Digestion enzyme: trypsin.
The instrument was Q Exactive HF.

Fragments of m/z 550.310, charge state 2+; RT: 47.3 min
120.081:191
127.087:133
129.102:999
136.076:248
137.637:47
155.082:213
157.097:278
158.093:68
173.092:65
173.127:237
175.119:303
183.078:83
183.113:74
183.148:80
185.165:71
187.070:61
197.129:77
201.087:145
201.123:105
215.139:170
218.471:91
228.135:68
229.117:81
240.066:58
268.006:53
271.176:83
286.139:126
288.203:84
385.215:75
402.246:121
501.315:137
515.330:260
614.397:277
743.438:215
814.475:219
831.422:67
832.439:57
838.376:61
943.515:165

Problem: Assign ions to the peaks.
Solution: 129.102 a2 | 157.097 b2 | 158.093 y1-NH3 | 173.092 internal-EA-CO | 175.119 y1 | 183.078 internal-EA-H2O | 201.087 internal-EA | 201.123 internal-VE-CO | 228.135 internal-IN | 229.117 internal-VE | 271.176 y2-NH3 | 286.139 b3 | 288.203 y2 | 385.215 y3-NH3 | 402.246 y3 | 515.330 y4 | 614.397 y5 | 743.438 y6 | 814.475 y7 | 943.515 y8

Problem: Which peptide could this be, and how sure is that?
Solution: GVEAEVINLR, secure, 99%

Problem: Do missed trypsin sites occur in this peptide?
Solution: None.

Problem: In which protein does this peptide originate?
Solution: Pyruvate dehydrogenase E1 component subunit beta (Aud_002833, A0A8H3SA04, Aspergillus udagawae), residues 279 to 288 (not unique: other genes encoding it, 3).